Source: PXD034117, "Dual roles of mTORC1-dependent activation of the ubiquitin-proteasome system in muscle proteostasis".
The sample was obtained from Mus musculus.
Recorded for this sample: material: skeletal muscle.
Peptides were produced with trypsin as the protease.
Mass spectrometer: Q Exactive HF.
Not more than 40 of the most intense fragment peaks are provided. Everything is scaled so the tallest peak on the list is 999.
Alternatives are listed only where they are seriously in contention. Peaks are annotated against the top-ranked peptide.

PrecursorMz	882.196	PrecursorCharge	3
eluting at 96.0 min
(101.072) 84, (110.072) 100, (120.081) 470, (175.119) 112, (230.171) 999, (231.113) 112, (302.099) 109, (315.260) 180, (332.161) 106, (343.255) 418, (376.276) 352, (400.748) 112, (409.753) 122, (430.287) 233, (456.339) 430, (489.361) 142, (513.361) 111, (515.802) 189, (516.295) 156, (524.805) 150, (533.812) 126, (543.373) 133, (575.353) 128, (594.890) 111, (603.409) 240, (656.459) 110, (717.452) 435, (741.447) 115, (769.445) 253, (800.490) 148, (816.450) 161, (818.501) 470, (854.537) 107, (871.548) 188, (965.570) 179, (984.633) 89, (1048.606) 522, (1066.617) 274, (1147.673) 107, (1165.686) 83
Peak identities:
mz,ion
230.171,whole tag
315.260,a1
343.255,b1
376.276,y1
456.339,b2
489.361,y2
513.361,b3
594.890,y6^2
816.450,b6
1066.617,y15^2
Matches: {"(tmt)-LLGMGDIEGLIDK(tmt)VNELK(tmt)": "very likely, 90%"}
Molecular formula: C110[13C]12H209N24[15N]3O34S | Calculated mass: 2643.5490 Da | Matched intensity: 37% | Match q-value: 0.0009 | Neutral mass: 2643.566 Da | Order not shown by the fragments: M4-D6, I7-D12, K13-E16
Further peaks fit a co-eluting peptide: (tmt)-IISLSQLLQEDSLNVADLSSLR, charge 3, m/z 881.84; its peaks: y1 175.119, b3 543.373, y5 575.353, b4 656.459, b6 871.548, b7 984.633